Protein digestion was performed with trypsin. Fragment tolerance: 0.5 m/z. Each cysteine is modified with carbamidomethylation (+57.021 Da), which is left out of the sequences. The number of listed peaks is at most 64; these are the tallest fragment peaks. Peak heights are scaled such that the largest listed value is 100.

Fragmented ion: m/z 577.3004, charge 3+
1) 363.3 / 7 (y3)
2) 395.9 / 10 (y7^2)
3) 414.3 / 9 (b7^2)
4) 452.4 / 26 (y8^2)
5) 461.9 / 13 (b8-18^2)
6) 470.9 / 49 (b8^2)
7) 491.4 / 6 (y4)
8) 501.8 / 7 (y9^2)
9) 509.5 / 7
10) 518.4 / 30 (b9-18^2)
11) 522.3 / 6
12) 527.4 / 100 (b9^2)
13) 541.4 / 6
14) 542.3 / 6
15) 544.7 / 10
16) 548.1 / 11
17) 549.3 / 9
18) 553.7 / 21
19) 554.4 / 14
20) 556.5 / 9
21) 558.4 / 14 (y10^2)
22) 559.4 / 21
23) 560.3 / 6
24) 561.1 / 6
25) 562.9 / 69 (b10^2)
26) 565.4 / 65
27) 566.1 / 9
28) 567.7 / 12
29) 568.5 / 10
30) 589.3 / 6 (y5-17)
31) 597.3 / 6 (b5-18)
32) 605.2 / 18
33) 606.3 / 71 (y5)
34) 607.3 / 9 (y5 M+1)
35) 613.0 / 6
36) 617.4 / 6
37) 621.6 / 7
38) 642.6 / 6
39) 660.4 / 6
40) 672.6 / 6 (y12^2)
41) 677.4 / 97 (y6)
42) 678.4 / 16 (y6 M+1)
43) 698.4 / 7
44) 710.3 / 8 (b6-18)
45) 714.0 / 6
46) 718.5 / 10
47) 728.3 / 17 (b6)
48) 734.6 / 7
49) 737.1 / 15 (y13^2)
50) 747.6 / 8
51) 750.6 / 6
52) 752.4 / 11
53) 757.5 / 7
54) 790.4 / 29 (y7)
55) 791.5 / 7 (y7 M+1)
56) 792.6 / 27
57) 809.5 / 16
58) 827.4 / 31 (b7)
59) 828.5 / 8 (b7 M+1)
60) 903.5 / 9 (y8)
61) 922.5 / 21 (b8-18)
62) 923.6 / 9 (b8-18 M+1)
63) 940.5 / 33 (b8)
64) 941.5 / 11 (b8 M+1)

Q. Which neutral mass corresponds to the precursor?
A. Applying (m/z − 1.00728) × 3 yields 1728.879 Da.

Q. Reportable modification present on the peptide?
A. No.

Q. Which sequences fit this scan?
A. EQEDLLVLLADQDTK
Certainty: 99%
Also possible: -